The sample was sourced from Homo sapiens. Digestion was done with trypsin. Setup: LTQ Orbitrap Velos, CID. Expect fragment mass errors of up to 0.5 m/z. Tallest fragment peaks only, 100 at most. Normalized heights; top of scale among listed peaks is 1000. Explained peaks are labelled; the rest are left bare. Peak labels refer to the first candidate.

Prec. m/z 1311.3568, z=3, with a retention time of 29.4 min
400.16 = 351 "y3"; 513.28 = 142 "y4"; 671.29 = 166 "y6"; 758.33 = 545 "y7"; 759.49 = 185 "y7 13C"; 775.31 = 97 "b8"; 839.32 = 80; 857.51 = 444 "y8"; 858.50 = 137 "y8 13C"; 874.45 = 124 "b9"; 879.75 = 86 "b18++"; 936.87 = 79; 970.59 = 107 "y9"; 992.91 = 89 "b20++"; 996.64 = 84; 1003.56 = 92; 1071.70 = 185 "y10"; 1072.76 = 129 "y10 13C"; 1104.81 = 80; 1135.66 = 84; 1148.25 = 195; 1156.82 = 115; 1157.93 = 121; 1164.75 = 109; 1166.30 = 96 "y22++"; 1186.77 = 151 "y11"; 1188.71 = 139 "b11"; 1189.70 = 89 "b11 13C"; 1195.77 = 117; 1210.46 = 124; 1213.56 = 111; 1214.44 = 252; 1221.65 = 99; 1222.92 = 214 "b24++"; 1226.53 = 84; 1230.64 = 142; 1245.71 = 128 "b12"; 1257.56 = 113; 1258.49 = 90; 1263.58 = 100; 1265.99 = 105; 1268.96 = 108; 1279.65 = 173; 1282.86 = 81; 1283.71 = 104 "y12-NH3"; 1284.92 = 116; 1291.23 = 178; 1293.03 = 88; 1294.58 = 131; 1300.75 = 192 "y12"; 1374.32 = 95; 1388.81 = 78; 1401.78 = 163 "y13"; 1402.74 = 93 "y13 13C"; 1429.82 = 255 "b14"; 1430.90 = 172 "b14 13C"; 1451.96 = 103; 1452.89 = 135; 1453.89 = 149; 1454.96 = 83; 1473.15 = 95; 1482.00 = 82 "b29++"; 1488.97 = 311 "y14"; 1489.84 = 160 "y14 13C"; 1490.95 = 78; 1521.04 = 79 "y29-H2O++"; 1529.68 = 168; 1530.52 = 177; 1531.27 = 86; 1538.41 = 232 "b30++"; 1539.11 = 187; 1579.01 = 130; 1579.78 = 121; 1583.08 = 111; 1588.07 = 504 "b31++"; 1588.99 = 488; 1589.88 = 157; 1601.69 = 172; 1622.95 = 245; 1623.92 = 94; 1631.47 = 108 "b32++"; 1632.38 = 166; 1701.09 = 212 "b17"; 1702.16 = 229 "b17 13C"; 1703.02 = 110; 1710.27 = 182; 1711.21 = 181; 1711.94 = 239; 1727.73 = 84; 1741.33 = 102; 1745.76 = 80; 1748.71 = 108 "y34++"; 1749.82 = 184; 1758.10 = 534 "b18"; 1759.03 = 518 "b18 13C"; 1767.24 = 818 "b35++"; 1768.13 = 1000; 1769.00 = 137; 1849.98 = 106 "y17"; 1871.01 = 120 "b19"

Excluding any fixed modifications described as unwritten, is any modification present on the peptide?
No, none.

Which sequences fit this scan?
HEGLPGLAVQWGAIGDVGILVETMSTNDTIVSGTLPQR, 0.90

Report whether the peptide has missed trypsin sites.
It has none.

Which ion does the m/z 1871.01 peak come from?
m/z 1871.01 is identified as b19, representing the first 19 residues (HEGLPGLAVQWGAIGDVGI), charge 1+.

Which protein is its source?
Fatty acid synthase (FASN, P49327), residues 2050 to 2087.